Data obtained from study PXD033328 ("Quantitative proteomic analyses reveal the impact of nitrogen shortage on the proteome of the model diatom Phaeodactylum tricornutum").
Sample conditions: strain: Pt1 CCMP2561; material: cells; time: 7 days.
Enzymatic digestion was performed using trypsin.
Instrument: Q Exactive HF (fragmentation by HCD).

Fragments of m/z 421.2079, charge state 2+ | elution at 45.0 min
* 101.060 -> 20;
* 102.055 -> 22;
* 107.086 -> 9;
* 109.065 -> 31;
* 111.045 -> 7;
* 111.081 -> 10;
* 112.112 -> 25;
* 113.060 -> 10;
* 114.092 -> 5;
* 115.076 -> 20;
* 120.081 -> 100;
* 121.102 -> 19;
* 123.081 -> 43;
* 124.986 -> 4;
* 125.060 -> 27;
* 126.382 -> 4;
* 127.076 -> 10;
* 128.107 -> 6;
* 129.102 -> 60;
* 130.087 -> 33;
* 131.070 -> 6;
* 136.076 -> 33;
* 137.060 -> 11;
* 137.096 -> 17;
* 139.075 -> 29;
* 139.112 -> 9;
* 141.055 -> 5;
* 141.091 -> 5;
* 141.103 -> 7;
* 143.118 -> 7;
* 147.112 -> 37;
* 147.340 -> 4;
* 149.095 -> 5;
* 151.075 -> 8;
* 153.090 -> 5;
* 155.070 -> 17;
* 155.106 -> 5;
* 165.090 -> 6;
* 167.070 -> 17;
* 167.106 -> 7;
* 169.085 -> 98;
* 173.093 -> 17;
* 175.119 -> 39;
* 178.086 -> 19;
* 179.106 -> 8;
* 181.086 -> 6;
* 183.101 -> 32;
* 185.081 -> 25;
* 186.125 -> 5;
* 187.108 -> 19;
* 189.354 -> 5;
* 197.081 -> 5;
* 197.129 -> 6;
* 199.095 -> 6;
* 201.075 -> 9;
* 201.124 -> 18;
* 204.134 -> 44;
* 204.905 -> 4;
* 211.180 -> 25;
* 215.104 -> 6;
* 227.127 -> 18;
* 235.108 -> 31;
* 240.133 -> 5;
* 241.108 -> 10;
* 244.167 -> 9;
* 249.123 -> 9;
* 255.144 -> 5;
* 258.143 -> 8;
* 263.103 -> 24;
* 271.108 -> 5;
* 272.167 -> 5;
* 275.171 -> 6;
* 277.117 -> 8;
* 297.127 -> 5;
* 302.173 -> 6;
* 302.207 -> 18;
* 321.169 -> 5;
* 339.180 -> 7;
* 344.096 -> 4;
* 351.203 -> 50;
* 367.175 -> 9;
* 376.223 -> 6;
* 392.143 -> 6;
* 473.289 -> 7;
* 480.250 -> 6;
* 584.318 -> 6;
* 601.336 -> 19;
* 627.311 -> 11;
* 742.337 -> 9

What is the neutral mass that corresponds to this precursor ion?
840.401 Da, where the mass equals 2 times (m/z − 1.00728).

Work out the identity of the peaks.
y1 147.112, y2 204.134, y3 351.203, y4 480.250, y5 627.311, y6 742.337, b2 215.104, y1-H2O 129.102, y1-NH3 130.087, y2-H2O 186.125, a2 187.108, int DFE 392.143, imm(E) 102.055, imm(F) 120.081

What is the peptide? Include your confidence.
VDFEFGK - 0.99

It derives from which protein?
NADH dehydrogenase [ubiquinone] 1 beta subcomplex subunit 11, mitochondrial (PTTT1_LOCUS29844, A0A8J9SBR9), residues 90 to 96.

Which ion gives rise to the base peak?
The signal at m/z 120.081 is annotated imm(F): the immonium ion of phenylalanine.

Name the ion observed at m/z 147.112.
At m/z 147.112: y1, corresponding to the last residue (K), charge 1+.

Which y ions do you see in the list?
y1, y2, y3, y4, y5 and y6.